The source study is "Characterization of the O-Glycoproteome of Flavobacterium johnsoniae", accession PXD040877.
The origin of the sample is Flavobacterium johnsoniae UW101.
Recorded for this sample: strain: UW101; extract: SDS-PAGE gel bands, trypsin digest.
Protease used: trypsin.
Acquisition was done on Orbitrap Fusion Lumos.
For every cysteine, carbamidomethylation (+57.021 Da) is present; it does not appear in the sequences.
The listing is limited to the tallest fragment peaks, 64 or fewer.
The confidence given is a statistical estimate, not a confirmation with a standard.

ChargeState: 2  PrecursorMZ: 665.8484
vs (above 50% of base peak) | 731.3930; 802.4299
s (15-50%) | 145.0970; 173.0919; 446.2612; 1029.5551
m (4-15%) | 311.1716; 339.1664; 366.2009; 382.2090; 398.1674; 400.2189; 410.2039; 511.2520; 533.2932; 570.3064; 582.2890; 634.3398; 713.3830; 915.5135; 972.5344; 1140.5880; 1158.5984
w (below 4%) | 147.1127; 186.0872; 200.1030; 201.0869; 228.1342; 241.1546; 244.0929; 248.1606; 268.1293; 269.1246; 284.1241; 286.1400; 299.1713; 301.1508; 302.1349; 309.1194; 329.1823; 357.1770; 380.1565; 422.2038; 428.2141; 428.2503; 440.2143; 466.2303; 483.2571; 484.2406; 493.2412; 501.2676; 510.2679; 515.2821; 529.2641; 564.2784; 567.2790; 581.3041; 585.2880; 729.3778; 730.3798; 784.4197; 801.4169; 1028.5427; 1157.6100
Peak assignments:
147.1127 → y1 +K
248.1606 → y2 +T
446.2612 → y4 +PT
533.2932 → y5 +S
634.3398 → y6 +T
731.3930 → y7 +P
366.2009 → y7++
802.4299 → y8 +A
915.5135 → y9 +L
972.5344 → y10 +G
1029.5551 → y11 +G
515.2821 → y11++
1158.5984 → y12 +Q[Deamidated]
173.0919 → b2 +TA
302.1349 → b3 +Q[Deamidated]
529.2641 → b6 +GGL
428.2503 → y4-H2O
713.3830 → y7-H2O
784.4197 → y8-H2O
1140.5880 → y12-H2O
284.1241 → b3-H2O
398.1674 → b5-H2O
511.2520 → b6-H2O
582.2890 → b7-H2O
145.0970 → a2
501.2676 → a6
201.0869 → internal AQ[Deamidated]
228.1342 → internal GGL
244.0929 → internal Q[Deamidated]GG
268.1293 → internal PTS-H2O
286.1400 → internal PTS
299.1713 → internal GGLA
357.1770 → internal Q[Deamidated]GGL
484.2406 → internal PTSPT
585.2880 → internal PTSPTT
Sequence: TAQ[Deamidated]GGLAPTSPTTK
Assignment confidence: 99%
Modifications: deamidation on Q3
Chemical formula: C56H95N15O22
Error: +3.5 ppm
Share of listed intensity explained: 82%
Cleavages seen: 11 of 13
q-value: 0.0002
Organism: Flavobacterium johnsoniae
Observed mass: 1329.682 Da
Order not fixed by the main ion series: T1-A2, P11-T12